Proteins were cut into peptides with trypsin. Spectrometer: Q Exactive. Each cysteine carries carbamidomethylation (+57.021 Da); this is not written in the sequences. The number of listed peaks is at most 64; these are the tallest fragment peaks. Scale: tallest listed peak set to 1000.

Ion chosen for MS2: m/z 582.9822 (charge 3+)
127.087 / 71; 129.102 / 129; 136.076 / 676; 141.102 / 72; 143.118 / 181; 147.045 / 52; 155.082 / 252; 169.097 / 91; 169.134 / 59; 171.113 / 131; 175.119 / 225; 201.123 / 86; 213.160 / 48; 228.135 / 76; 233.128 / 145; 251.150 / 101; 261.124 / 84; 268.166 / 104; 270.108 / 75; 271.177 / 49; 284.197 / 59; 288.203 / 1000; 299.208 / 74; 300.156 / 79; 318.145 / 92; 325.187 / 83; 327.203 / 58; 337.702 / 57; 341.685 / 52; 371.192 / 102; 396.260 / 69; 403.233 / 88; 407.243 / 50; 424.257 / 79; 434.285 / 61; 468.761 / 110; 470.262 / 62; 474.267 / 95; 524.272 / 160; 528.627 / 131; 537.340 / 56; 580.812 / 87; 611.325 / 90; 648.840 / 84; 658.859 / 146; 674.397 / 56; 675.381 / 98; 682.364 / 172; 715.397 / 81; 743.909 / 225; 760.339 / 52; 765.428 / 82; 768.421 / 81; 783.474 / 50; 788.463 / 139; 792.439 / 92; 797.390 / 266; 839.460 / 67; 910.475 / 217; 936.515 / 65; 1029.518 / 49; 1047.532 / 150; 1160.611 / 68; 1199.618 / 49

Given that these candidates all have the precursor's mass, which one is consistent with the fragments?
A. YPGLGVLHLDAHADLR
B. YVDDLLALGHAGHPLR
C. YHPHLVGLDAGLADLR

YPGLGVLHLDAHADLR, listed as A.

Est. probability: 99%
Assignments: internal PG-28 (127.087), imm Y (136.076), internal GL-28 (143.118), internal PG (155.082), internal GL (171.113), y1 (175.119), internal VL (213.160), internal GLG (228.135), a2 (233.128), internal LH (251.150), b2 (261.124), internal PGL (268.166), y2-17 (271.177), y2 (288.203), internal LDA (300.156), b3 (318.145), internal PGLG (325.187), internal GLGV (327.203), y6^2 (341.685), y3 (403.233), internal GVLH (407.243), internal PGLGV (424.257), y4 (474.267), y9^2 (524.272), y15^3 (528.627), internal PGLGVL (537.340), y10^2 (580.812), y5 (611.325), y12^2 (658.859), y6 (682.364), y13^2 (715.397), y14^2 (743.909), y15^2 (792.439), y7 (797.390), y8 (910.475), y9-18 (1029.518), y9 (1047.532), y10 (1160.611)